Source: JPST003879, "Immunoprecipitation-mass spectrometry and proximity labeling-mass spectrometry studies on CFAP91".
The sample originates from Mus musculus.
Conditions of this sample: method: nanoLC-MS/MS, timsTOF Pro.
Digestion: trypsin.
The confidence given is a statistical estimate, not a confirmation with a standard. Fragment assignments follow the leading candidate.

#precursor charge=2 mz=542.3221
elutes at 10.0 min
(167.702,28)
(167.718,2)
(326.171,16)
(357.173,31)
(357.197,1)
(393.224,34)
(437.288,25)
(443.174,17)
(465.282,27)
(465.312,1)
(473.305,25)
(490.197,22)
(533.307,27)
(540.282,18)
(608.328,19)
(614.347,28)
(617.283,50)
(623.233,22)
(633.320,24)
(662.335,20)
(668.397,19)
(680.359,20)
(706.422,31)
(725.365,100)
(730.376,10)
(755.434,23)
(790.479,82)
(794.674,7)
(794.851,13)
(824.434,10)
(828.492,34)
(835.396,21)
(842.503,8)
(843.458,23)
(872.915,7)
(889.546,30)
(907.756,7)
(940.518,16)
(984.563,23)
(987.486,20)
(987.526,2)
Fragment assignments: 790.479 (y7), 889.546 (y8), 393.224 (b3), 725.365 (b6), 824.434 (b7), 533.307 (prec-H2O^2)
Call: (+57.02)-HVVFGQVIK
Confidence in the match: moderate, 65%
Lower-ranked matches: H(+57.02)VVFGQVIK [very low, 20%]
Protein: Peptidyl-prolyl cis-trans isomerase D (Ppid, Q9CR16) | Protein's organism: Mus musculus | Neutral mass: 1082.630 Da